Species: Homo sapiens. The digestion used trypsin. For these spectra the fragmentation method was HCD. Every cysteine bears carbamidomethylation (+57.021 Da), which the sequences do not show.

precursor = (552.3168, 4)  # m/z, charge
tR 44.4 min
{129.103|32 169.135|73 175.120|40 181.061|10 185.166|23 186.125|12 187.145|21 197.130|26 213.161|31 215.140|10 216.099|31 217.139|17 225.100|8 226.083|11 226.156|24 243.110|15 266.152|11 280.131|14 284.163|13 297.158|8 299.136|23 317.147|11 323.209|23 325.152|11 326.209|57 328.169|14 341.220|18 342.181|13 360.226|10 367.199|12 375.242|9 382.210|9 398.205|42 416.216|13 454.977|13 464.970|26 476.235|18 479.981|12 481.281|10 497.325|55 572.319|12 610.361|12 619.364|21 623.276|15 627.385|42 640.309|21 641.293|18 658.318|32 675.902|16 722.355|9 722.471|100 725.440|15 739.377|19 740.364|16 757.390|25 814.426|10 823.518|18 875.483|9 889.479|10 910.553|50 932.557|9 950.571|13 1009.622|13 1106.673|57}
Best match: SQTVQNVVLMPVSTPKPPKR (high)
Theoretical neutral mass: 2205.2304 Da
Explained intensity: 66%
Cleavages seen: 14 of 19
Protein match: Glucocorticoid modulatory element-binding protein 1 (GMEB1, Q9Y692)
Observed mass: 2205.238 Da
Residues whose order the peaks leave open: S1-Q2, Q5-N6, P15-K16, P17-K19
Annotated peaks: 169.135 int PV-CO, 175.120 y(1), 185.166 int VL-CO, 197.130 int PV, 213.161 int VL, 216.099 b(2), 226.156 int PK, 243.110 int QN, 266.152 int PVS-H2O, 284.163 int PVS, 299.136 b(3)-H2O, 317.147 b(3), 323.209 int PKP, 328.169 int MPV, 342.181 int VQN, 398.205 b(4)-H2O, 416.216 b(4), 497.325 y(4), 610.361 y(11)-H2O++, 619.364 y(11)++, 640.309 b(6)-H2O, 641.293 b(6)-NH3, 658.318 b(6), 675.902 y(12)++, 722.471 y(6), 725.440 y(13)++, 739.377 b(7)-H2O, 740.364 b(7)-NH3, 757.390 b(7), 823.518 y(7), 910.553 y(8), 1009.622 y(9), 1106.673 y(10)